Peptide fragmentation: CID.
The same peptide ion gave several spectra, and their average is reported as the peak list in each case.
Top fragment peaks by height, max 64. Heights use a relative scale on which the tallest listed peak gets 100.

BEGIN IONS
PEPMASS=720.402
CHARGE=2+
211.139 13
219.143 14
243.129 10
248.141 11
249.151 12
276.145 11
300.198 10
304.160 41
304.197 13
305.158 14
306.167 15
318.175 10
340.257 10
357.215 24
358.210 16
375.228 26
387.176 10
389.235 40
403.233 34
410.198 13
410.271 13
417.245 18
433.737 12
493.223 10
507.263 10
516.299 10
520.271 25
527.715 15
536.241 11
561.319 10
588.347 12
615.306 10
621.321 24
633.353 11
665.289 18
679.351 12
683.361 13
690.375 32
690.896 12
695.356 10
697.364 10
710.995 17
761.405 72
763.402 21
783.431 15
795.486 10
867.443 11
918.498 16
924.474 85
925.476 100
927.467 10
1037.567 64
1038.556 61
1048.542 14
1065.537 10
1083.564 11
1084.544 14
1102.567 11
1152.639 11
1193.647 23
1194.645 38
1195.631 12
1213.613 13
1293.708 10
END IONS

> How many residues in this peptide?
13 residues long.

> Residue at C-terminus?
K (lysine).

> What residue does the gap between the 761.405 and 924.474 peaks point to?
Between the peaks lies a gap of 163.069, matching tyrosine (Y), for which the residue mass is 163.063.

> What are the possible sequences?
- FVGVLYAGLMIEK - confident

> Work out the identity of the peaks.
y2 at 276.15, y3 at 389.24, y4 at 520.27, y5 at 633.35, y6 at 690.38, y7 at 761.41, y8 at 924.47, y9 at 1037.57, y11 at 1193.65, b3 at 304.16, b4 at 403.23, b5 at 516.30, a2 at 219.14, a4 at 375.23, int LMI at 358.21, b3 13C at 305.16, y8 13C at 925.48, y9 13C at 1038.56

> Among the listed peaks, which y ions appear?
y2, y3, y4, y5, y6, y7, y8, y9 and y11.